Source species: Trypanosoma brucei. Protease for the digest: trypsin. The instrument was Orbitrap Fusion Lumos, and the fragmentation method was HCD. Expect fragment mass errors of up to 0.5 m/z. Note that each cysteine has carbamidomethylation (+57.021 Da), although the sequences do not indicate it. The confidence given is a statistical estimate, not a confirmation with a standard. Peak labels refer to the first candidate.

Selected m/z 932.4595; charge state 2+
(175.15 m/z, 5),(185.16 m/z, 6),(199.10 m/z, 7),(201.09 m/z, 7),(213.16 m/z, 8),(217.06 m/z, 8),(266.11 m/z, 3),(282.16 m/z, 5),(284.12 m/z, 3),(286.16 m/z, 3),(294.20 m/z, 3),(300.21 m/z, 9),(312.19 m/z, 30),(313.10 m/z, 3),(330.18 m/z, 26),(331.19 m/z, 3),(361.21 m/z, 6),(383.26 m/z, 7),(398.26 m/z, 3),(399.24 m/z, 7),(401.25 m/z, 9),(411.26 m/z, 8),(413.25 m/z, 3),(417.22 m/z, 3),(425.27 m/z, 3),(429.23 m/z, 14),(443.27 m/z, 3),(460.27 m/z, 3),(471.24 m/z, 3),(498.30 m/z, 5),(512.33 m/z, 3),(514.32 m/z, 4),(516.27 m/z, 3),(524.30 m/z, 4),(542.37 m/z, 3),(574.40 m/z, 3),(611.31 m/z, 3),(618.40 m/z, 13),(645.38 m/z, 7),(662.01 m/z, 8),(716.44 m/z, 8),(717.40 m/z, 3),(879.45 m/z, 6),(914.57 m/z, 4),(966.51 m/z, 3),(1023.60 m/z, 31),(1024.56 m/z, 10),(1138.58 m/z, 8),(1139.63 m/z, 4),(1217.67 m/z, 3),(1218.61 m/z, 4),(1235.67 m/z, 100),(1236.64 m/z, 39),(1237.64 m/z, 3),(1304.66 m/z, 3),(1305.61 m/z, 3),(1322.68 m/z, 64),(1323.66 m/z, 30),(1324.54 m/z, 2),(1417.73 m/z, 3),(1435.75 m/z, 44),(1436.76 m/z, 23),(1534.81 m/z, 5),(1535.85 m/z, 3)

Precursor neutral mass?
The neutral mass is 1862.904 Da, from (m/z − 1.00728) × 2.

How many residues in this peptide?
A total of 18 residues.

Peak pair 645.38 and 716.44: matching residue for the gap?
The distance between the peaks is 71.06, which fits the residue mass of alanine (A), 71.04.

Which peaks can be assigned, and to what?
175.15	y1+
199.10	b2-H2O+
217.06	b2+
286.16	y2-H2O+
312.19	b3-H2O+
330.18	b3+
361.21	y3+
401.25	a4+
411.26	b4-H2O+
429.23	b4+
443.27	y4-NH3+
460.27	y4+
512.33	y10++
514.32	a5+
524.30	b5-H2O+
542.37	b5+
574.40	y5+
611.31	b6-H2O+
618.40	y12++
645.38	y6+
662.01	y13++
716.44	y7+
717.40	y7+ iso1
879.45	y8+
966.51	y9+
1023.60	y10+
1024.56	y10+ iso1
1138.58	y11+
1139.63	y11+ iso1
1217.67	y12-H2O+
1218.61	y12-NH3+
1235.67	y12+
1236.64	y12+ iso1
1304.66	y13-H2O+
1305.61	y13-NH3+
1322.68	y13+
1323.66	y13+ iso1
1417.73	y14-H2O+
1435.75	y14+
1436.76	y14+ iso1
1534.81	y15+
1535.85	y15+ iso1

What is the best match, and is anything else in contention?
ESLVLSPDGSYAANVGER
How sure: 99%

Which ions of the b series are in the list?
b2, b3, b4 and b5.

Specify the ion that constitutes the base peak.
The peak at m/z 1235.67 is y12+: the last 12 residues (PDGSYAANVGER), charge 1+.